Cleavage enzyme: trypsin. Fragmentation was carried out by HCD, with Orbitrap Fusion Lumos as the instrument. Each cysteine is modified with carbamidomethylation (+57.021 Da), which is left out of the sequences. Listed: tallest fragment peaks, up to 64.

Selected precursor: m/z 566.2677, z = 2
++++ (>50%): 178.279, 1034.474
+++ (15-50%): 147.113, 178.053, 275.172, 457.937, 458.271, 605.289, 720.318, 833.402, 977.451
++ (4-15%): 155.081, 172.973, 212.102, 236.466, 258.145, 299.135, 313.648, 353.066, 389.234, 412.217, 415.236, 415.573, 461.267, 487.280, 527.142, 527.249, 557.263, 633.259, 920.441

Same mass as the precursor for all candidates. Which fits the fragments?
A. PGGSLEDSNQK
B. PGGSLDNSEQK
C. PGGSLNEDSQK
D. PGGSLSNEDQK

B; PGGSLDNSEQK. Matching b and y ions: 11 for A, 13 for B, 11 for C and 11 for D.

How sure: 99%
Peak assignments: y1 147.113, b2 155.081, b3 212.102, y2-NH3 258.145, y2 275.172, b4 299.135, b5 412.217, b6 527.249, precursor-H2O²⁺ 557.263, y5 605.289, y6 720.318, y7 833.402, y8 920.441, y9 977.451, y10 1034.474